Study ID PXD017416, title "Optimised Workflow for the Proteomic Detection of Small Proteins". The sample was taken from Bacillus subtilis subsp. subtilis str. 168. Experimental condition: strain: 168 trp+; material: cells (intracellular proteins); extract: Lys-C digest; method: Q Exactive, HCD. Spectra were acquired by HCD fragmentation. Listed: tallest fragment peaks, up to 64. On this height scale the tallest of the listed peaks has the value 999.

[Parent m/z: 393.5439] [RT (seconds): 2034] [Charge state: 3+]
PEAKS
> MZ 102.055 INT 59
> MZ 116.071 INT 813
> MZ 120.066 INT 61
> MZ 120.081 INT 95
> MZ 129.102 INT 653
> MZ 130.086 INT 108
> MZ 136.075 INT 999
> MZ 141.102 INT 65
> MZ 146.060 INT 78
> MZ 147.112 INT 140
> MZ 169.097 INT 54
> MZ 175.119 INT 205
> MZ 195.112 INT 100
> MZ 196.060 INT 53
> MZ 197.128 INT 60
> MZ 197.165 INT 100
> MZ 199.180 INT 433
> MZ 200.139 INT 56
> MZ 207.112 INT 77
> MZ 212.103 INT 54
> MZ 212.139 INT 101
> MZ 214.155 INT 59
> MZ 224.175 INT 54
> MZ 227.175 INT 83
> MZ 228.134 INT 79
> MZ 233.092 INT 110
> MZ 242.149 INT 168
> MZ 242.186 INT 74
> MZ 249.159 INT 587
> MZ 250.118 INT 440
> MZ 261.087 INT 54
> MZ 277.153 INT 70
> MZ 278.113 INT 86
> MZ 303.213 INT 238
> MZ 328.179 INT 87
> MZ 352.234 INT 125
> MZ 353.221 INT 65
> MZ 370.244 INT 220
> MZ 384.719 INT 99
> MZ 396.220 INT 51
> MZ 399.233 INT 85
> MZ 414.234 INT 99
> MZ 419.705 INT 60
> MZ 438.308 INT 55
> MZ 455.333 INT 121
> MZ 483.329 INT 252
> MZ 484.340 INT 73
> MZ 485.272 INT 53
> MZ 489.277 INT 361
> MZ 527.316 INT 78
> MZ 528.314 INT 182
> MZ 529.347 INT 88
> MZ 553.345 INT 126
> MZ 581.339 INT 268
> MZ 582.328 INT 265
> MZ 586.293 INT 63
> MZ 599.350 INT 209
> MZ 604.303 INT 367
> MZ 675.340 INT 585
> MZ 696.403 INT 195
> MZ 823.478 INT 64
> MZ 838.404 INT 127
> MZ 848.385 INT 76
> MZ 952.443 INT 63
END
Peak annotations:
102.055	imm(E)
136.075	imm(Y)
175.119	y1
199.180	a2
227.175	b2
303.213	y2
419.705	y7(2+)
489.277	y4
586.293	y5-H2O
604.303	y5
675.340	y6
838.404	y7
952.443	y8
Suggested sequence: LINYADGEKR
Match probability: 99%
Other candidates: none in contention
PTMs: none
Molecular formula: C51H83N15O17
Calculated mass: 1177.6091 Da
Precursor error: +0.6 ppm
Matched intensity: 33%
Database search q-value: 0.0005
Protein: Large ribosomal subunit protein uL2 (rplB, P42919)
Cleavage: one end was not made by the enzyme
Stretches of unproven order: G7-E8